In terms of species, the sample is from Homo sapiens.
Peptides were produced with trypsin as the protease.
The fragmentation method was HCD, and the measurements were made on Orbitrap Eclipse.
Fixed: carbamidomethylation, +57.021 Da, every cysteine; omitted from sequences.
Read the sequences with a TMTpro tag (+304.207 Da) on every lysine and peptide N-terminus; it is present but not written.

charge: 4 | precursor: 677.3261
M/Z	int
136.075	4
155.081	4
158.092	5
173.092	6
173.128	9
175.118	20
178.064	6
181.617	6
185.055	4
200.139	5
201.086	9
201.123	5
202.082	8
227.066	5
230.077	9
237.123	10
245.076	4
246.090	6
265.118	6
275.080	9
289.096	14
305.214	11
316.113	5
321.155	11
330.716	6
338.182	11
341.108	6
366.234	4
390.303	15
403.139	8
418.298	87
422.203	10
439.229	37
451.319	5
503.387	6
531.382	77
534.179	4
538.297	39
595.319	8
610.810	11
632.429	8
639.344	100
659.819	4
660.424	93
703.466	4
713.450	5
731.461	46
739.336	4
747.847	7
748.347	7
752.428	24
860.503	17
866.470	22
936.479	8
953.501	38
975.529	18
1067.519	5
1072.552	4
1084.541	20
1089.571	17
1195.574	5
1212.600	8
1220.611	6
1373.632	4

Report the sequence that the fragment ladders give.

The precursor ion (m/z 677.3261, charge 4+) has a neutral mass of 2705.275 Da.

From a start of water plus a proton (19.018), the y ions read from the C-terminal end:
y1 175.118: +156.100 = R
y2 338.182: +163.064 = Y
y3 439.229: +101.047 = T
y4 538.297: +99.068 = V
y5 639.344: +101.047 = T
y6 752.428: +113.084 = L/I
y7 866.470: +114.042 = N
y8 953.501: +87.031 = S
y9 1084.541: +131.040 = M
y10 1212.600: +128.059 = Q
The whole peptide (MH+) lies 1493.68 above the last y ion, matching a gap of unknown composition

b series (read from the N-terminus; start 1.007, a proton):
b1 418.298: +417.291 = L/I with the terminal +304.21
b2 531.382: +113.084 = L/I
b3 660.424: +129.042 = E
b4 731.461: +71.037 = A
b5 860.503: +129.042 = E
b6 975.529: +115.026 = D
b7 1089.571: +114.042 = N
b8 1220.611: +131.040 = M

From b 1220.611, y 1212.600 and the neutral mass: 274.08 = tentatively C(+57.02) + N, order unknown

Putting the steps together: LLEAEDNM[274.08]QMSNLTVTYR. This is not a full sequence. Mass does not tell L from I, so L stands for either.

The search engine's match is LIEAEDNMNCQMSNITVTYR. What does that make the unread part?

274.08 Da is NC[Carbamidomethyl], whose residues add up to 274.074.
Its calculated mass is 2705.278 Da, and the precursor gives 2705.275.

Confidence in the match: 0.99
Identified fragments: [(175.118, "y1"), (338.182, "y2"), (439.229, "y3"), (538.297, "y4"), (639.344, "y5"), (752.428, "y6"), (866.470, "y7"), (953.501, "y8"), (1084.541, "y9"), (1212.600, "y10"), (418.298, "b1"), (531.382, "b2"), (660.424, "b3"), (731.461, "b4"), (860.503, "b5"), (975.529, "b6"), (1089.571, "b7"), (1220.611, "b8"), (158.092, "y1-17"), (321.155, "y2-17"), (422.203, "y3-17"), (936.479, "y8-17"), (1067.519, "y9-17"), (1195.574, "y10-17"), (713.450, "b4-18"), (1072.552, "b7-17"), (390.303, "a1"), (503.387, "a2"), (632.429, "a3"), (703.466, "a4"), (173.092, "int(EA-28)"), (173.128, "int(TV-28)"), (201.086, "int(EA)"), (201.123, "int(TV)"), (202.082, "int(SN)"), (227.066, "int(ED-18)"), (230.077, "int(DN)"), (237.123, "int(TY-28)"), (245.076, "int(ED)"), (246.090, "int(NM)"), (265.118, "int(TY)"), (275.080, "int(NC)"), (289.096, "int(CQ)"), (316.113, "int(AED)"), (403.139, "int(NCQ)"), (534.179, "int(MNCQ)"), (136.075, "Y immonium"), (305.214, "whole tag")]